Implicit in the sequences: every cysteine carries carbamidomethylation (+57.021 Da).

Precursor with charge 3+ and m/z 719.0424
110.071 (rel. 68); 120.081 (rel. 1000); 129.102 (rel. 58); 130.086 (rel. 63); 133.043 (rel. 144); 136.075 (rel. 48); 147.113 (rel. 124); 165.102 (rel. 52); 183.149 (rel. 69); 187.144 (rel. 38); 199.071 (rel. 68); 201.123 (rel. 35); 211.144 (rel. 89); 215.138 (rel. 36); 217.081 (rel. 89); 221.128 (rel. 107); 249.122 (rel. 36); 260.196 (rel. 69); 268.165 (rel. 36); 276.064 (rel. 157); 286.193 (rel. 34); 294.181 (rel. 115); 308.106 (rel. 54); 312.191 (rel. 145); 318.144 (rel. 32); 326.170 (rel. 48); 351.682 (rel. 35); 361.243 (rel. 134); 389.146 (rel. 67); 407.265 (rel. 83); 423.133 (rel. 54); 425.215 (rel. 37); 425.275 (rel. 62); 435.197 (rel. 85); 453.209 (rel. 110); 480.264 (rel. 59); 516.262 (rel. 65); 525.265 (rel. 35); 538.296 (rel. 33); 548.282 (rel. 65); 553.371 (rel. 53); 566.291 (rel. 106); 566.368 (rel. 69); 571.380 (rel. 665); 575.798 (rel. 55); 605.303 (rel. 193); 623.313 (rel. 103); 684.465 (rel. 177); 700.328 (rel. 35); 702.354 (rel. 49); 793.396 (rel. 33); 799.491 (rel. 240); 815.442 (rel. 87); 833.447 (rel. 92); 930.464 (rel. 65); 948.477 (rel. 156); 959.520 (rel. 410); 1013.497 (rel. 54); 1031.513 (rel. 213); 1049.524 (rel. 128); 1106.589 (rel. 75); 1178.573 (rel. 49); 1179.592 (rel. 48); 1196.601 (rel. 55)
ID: ESVHLGPLDTFCDIPLTIK
Estimated confidence: 99%
Modifications: only the fixed ones; Precursor error: +1.1 ppm; Explained intensity: 92%; Protein match: Pappalysin-2 (PAPPA2, Q9BXP8); Position in protein: 992-1010; Species: Homo sapiens; Precursor neutral mass: 2154.105 Da; Residues the ladder does not order: E1-S2, V3-H4, P7-L8, P15-L16
Annotation: [(110.071, "immonium H"), (120.081, "immonium F"), (129.102, "y1-H2O"), (130.086, "y1-NH3"), (133.043, "immonium C(cam)"), (147.113, "y1"), (183.149, "internal PL-CO"), (187.144, "internal LT-CO"), (199.071, "b2-H2O"), (211.144, "internal PL"), (215.138, "internal LT"), (217.081, "b2"), (221.128, "internal TF-CO"), (249.122, "internal TF"), (260.196, "y2"), (268.165, "internal LGP"), (276.064, "internal CD"), (286.193, "y5 2+"), (294.181, "internal PLT-H2O"), (308.106, "internal FC"), (312.191, "internal PLT"), (326.170, "internal PLD"), (351.682, "b7-H2O 2+"), (361.243, "y3"), (389.146, "internal CDI"), (423.133, "internal FCD"), (425.215, "a4"), (425.275, "internal IPLT"), (435.197, "b4-H2O"), (453.209, "b4"), (480.264, "y8 2+"), (516.262, "b10-H2O 2+"), (525.265, "b10 2+"), (538.296, "a5"), (548.282, "b5-H2O"), (553.371, "y5-H2O"), (566.291, "b5"), (571.380, "y5"), (605.303, "b6-H2O"), (623.313, "b6"), (684.465, "y6"), (702.354, "b7-H2O"), (799.491, "y7"), (815.442, "b8-H2O"), (833.447, "b8"), (930.464, "b9-H2O"), (948.477, "b9"), (959.520, "y8"), (1031.513, "b10-H2O"), (1049.524, "b10"), (1106.589, "y9"), (1178.573, "b11-H2O"), (1196.601, "b11")]

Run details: Taxon: Homo sapiens. Experimental condition: material: urine; clinical group: healthy; extract: protein fraction (ultrafiltration retentate, digested); fraction: fraction 6; method: LC-MS/MS, Q Exactive. Fragmentation method: HCD.